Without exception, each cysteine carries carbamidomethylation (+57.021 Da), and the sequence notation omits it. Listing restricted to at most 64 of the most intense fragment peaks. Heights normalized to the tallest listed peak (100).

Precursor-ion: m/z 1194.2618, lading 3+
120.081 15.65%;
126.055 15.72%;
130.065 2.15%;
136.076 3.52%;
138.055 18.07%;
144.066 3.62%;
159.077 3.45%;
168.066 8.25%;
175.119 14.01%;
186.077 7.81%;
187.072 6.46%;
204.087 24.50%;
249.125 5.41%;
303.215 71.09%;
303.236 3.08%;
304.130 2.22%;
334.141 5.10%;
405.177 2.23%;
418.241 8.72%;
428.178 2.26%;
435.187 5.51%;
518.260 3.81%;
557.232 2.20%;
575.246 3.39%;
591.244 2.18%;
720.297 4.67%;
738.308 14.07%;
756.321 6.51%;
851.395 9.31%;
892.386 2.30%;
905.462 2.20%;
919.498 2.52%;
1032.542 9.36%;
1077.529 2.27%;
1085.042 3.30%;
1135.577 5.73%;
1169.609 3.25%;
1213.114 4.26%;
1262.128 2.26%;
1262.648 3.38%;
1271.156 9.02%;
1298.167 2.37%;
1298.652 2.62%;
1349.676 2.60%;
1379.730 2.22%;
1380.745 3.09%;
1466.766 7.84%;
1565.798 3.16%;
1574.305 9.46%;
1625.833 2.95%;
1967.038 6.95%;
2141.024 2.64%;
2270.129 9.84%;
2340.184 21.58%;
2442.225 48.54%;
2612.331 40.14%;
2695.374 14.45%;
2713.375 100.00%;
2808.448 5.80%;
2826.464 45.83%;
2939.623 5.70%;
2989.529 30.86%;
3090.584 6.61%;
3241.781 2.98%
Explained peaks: y1 = 175.12 | y2 = 303.22 | y3 = 418.24 | y9 = 1032.54 | y10 = 1169.61 | y12 = 1379.73 | y13 = 1466.77 | y21 = 2340.18 | b2 = 187.07 | b3 = 334.14 | b4 = 435.19 | b7 = 756.32 | y23-17^2+ = 1262.13 | y25-17 = 2695.37 | y26-17 = 2808.45 | b6-18 = 575.25 | b7-18 = 738.31 | b8-18 = 851.40 | a2 = 159.08 | immonium F = 120.08 | immonium Y = 136.08 | y12 isotope = 1380.75
Leading candidate: GEFTGTYITAVTATSN[Deamidated]EIKESPLHGTQNTIN[Deamidated]KR, doubtful
Observed mass: 3579.764 Da

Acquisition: The sample was prepared from Homo sapiens. Experimental condition: strain: HEK293T; material: cell lysate pulldown; extract: neutravidin affinity pulldown. Digestion protease: trypsin. Source instrument: Orbitrap Exploris 480. These are deconvoluted peaks, so an ion of higher charge, the precursor included, can appear at its 1+ m/z.